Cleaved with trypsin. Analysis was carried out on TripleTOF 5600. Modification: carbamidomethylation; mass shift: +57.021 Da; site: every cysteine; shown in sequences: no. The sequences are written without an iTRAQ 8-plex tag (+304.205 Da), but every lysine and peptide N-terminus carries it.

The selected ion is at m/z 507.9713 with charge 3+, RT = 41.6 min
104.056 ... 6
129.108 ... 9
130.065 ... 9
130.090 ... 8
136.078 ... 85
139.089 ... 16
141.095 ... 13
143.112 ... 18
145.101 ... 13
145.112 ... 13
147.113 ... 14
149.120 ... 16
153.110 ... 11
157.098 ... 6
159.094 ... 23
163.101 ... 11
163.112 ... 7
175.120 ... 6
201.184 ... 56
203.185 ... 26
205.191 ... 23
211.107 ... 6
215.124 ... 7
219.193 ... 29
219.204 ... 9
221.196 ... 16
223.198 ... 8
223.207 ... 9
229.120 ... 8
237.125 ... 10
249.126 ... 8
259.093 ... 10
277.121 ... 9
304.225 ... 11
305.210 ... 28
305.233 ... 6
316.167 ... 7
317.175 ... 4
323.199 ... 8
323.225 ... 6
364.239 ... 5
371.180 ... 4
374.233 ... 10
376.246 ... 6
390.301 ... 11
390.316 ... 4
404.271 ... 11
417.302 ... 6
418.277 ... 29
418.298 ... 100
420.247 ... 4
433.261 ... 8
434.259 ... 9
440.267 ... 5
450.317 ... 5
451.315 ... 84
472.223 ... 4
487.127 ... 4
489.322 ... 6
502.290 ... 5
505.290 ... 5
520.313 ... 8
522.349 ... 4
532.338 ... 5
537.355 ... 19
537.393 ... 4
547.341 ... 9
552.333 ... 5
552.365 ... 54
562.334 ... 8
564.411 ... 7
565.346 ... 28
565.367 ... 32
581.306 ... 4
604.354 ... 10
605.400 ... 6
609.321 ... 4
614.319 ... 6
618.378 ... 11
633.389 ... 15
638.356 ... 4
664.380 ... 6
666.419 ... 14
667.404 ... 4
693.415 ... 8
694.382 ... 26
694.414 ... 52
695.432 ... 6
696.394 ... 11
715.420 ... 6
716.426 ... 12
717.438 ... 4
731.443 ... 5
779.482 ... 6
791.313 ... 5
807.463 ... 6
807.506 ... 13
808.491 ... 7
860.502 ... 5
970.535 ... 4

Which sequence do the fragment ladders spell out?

The neutral mass is 1520.892 Da for the 3+ precursor at m/z 507.9713.

Reading the y ions from the C-terminus, with water plus a proton (19.018) as the start:
y1 451.315: +432.297 = K(+304.21)
y2 552.365: +101.050 = T
y3 715.420: +163.055 = Y
From: last y ion; to: whole peptide (MH+); difference: 806.48 = a stretch of undetermined residues

b ladder (N-terminus first), start = proton (1.007):
b1 418.298: +417.291 = L/I with the terminal +304.21
b2 565.367: +147.069 = F
b3 694.414: +129.047 = E
b4 807.506: +113.092 = L/I
The last b ion falls 696.38 short of MH+ minus water, which corresponds to a stretch of undetermined residues

Calculated mass 1520.906 Da; matched peptide LFELYTK. Telling L from I takes more than these masses.

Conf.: firm, 99%
Assignments:
451.315 → y1
552.365 → y2
715.420 → y3
418.298 → b1
565.367 → b2
694.414 → b3
807.506 → b4
390.301 → a1
666.419 → a3
136.078 → immonium Y